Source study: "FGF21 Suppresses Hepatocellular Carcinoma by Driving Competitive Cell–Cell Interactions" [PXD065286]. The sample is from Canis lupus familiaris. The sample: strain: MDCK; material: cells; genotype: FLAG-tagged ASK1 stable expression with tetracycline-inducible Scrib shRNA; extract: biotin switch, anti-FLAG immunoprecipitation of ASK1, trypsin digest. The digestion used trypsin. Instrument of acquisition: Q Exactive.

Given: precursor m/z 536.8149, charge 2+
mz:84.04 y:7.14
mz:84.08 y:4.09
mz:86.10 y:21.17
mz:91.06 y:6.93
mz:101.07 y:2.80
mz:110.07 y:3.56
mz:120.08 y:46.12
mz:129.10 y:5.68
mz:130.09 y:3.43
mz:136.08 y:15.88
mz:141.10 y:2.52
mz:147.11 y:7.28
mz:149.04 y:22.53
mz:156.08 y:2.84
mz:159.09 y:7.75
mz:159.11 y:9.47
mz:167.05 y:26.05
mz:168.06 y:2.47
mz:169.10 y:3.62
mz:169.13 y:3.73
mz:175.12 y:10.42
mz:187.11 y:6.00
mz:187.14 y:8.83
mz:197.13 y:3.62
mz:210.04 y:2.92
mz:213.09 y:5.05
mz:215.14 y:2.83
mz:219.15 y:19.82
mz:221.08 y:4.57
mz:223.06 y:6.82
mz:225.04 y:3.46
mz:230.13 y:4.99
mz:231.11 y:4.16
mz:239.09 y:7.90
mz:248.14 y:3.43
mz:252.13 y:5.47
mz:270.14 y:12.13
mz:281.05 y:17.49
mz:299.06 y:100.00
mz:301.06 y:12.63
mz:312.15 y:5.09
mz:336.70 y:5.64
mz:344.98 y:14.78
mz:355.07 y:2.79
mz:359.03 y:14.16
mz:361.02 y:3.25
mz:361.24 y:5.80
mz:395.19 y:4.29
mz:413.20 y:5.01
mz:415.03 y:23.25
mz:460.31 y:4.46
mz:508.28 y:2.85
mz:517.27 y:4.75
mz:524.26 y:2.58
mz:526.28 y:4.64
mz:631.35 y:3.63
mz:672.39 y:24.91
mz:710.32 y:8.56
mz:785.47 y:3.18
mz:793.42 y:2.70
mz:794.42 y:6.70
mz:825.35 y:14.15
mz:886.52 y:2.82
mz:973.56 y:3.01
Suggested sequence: VSTLPDVTLK - firm, 99%
PTMs: none | Theoretical neutral mass: 1071.6176 Da | Precursor mass error: -2.2 ppm | Intensity explained: 20% | Bonds covered: 7 of 9 | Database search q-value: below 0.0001 | Precursor neutral mass: 1071.615 Da | Stretches of unproven order: P5-D6, T8-L9
Annotation:
mz:84.04 y:7.14 annotation:unassigned
mz:84.08 y:4.09 annotation:imm(K-NH3)
mz:86.10 y:21.17 annotation:imm(L/I)
mz:91.06 y:6.93 annotation:unassigned
mz:101.07 y:2.80 annotation:unassigned
mz:110.07 y:3.56 annotation:unassigned
mz:120.08 y:46.12 annotation:unassigned
mz:129.10 y:5.68 annotation:y1-H2O
mz:130.09 y:3.43 annotation:y1-NH3
mz:136.08 y:15.88 annotation:unassigned
mz:141.10 y:2.52 annotation:unassigned
mz:147.11 y:7.28 annotation:y1
mz:149.04 y:22.53 annotation:unassigned
mz:156.08 y:2.84 annotation:unassigned
mz:159.09 y:7.75 annotation:unassigned
mz:159.11 y:9.47 annotation:a2
mz:167.05 y:26.05 annotation:unassigned
mz:168.06 y:2.47 annotation:unassigned
mz:169.10 y:3.62 annotation:b2-H2O
mz:169.13 y:3.73 annotation:unassigned
mz:175.12 y:10.42 annotation:unassigned
mz:187.11 y:6.00 annotation:b2
mz:187.14 y:8.83 annotation:unassigned
mz:197.13 y:3.62 annotation:unassigned
mz:210.04 y:2.92 annotation:unassigned
mz:213.09 y:5.05 annotation:unassigned
mz:215.14 y:2.83 annotation:unassigned
mz:219.15 y:19.82 annotation:unassigned
mz:221.08 y:4.57 annotation:unassigned
mz:223.06 y:6.82 annotation:unassigned
mz:225.04 y:3.46 annotation:unassigned
mz:230.13 y:4.99 annotation:unassigned
mz:231.11 y:4.16 annotation:unassigned
mz:239.09 y:7.90 annotation:unassigned
mz:248.14 y:3.43 annotation:unassigned
mz:252.13 y:5.47 annotation:unassigned
mz:270.14 y:12.13 annotation:b3-H2O
mz:281.05 y:17.49 annotation:unassigned
mz:299.06 y:100.00 annotation:unassigned
mz:301.06 y:12.63 annotation:unassigned
mz:312.15 y:5.09 annotation:unassigned
mz:336.70 y:5.64 annotation:y6 2+
mz:344.98 y:14.78 annotation:unassigned
mz:355.07 y:2.79 annotation:unassigned
mz:359.03 y:14.16 annotation:unassigned
mz:361.02 y:3.25 annotation:unassigned
mz:361.24 y:5.80 annotation:y3
mz:395.19 y:4.29 annotation:unassigned
mz:413.20 y:5.01 annotation:unassigned
mz:415.03 y:23.25 annotation:unassigned
mz:460.31 y:4.46 annotation:y4
mz:508.28 y:2.85 annotation:unassigned
mz:517.27 y:4.75 annotation:unassigned
mz:524.26 y:2.58 annotation:unassigned
mz:526.28 y:4.64 annotation:unassigned
mz:631.35 y:3.63 annotation:unassigned
mz:672.39 y:24.91 annotation:y6
mz:710.32 y:8.56 annotation:unassigned
mz:785.47 y:3.18 annotation:y7
mz:793.42 y:2.70 annotation:unassigned
mz:794.42 y:6.70 annotation:unassigned
mz:825.35 y:14.15 annotation:unassigned
mz:886.52 y:2.82 annotation:y8
mz:973.56 y:3.01 annotation:y9